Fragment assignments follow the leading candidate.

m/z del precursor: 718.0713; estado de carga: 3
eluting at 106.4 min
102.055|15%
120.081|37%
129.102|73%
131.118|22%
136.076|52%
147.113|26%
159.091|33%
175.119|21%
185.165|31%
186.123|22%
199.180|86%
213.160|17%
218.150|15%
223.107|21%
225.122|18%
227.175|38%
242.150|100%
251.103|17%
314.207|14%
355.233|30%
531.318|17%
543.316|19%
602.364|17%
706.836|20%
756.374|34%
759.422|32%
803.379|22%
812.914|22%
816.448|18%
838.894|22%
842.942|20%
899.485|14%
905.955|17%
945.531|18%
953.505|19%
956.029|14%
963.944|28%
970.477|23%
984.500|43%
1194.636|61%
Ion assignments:
- 147.113: y(1) +K
- 543.316: y(4) +PIE(cam)
- 984.500: y(8)
- 1194.636: y(10) +PL
- 842.942: y(15)++
- 899.485: y(16)++ +L
- 956.029: y(17)++ +I
- 242.150: b(2) +IQ
- 355.233: b(3) +I
- 129.102: y(1)-H2O
- 225.122: b(2)-NH3
- 314.207: internal-ILS
- 102.055: Imm-E
- 120.081: Imm-F
Rank 1: IQILSFAGKPLPQESPIE(cam)K (confidence 35%)
Neutral mass: 2151.192 Da

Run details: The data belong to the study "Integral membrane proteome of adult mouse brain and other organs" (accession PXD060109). Origin (species): Mus musculus. Experimental condition: genotype: wild type; material: bladder; extract: integral membrane fraction (carbonate-extracted); time: adult. Proteolysis: trypsin.